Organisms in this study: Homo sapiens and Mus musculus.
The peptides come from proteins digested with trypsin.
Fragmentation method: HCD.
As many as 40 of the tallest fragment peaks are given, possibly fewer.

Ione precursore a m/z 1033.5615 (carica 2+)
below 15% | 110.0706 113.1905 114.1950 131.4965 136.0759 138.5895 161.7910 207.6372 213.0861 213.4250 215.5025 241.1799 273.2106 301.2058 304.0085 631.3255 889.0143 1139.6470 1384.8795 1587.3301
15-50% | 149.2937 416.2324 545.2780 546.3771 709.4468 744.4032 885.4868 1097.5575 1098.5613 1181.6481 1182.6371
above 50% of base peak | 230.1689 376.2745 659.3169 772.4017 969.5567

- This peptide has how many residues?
  Peptide length = 14 residues.

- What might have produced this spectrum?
  (+229.16)-ADENILPDPYYGLK(+229.16)
Estimated probability: 0.99

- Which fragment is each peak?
  376.2745: y1
546.3771: y3
709.4468: y4
969.5567: y6
1181.6481: y8
301.2058: b1
416.2324: b2
545.2780: b3
659.3169: b4
772.4017: b5
885.4868: b6
1097.5575: b8
273.2106: a1
631.3255: a4
744.4032: a5
213.0861: internal PD
136.0759: imm(Y)
230.1689: intact tag
1098.5613: b8 isotope

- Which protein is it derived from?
  Cell migration-inducing and hyaluronan-binding protein (Cemip, Q8BI06, Mus musculus), residues 128 to 141.

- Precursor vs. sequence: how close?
  Theoretical m/z 1033.5642; mass error -2.6 ppm.

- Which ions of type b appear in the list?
  b1, b2, b3, b4, b5, b6 and b8.